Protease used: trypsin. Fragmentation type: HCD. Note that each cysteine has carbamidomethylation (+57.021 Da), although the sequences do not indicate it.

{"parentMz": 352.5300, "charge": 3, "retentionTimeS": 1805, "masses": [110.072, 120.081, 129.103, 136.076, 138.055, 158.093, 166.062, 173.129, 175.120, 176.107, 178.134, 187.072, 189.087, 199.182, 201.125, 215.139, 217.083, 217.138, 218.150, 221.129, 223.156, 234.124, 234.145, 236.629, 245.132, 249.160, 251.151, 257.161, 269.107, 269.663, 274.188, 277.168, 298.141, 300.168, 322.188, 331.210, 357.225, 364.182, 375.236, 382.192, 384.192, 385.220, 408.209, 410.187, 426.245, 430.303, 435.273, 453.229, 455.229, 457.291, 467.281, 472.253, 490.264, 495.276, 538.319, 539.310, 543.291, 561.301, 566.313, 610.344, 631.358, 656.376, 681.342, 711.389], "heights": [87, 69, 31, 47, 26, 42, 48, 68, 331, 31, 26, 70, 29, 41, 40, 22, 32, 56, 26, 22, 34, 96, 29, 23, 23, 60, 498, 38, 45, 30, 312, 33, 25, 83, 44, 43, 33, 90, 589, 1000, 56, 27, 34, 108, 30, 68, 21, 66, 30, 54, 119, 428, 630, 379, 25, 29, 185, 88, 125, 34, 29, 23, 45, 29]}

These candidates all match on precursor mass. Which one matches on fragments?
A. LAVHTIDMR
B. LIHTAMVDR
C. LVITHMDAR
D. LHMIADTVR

Choice D, LHMIADTVR. Matches among the b and y ions: 1 for A, 1 for B, 1 for C and 10 for D.

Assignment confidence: 90%
Assignments:
| m/z | ion |
|---|---|
| 175.120 | y1 |
| 274.188 | y2 |
| 375.236 | y3 |
| 490.264 | y4 |
| 561.301 | y5 |
| 251.151 | b2 |
| 382.192 | b3 |
| 495.276 | b4 |
| 566.313 | b5 |
| 681.342 | b6 |
| 158.093 | y1-17 |
| 257.161 | y2-17 |
| 357.225 | y3-18 |
| 472.253 | y4-18 |
| 236.629 | y4-18^2 |
| 543.291 | y5-18 |
| 656.376 | y6-18 |
| 364.182 | b3-18 |
| 223.156 | a2 |
| 467.281 | a4 |
| 538.319 | a5 |
| 173.129 | internal TV-28 |
| 187.072 | internal AD |
| 189.087 | internal DT-28 |
| 201.125 | internal TV |
| 217.083 | internal DT |
| 217.138 | internal MI-28 |
| 245.132 | internal MI |
| 269.107 | internal HM |
| 453.229 | internal HMIA |
| 110.072 | immonium H |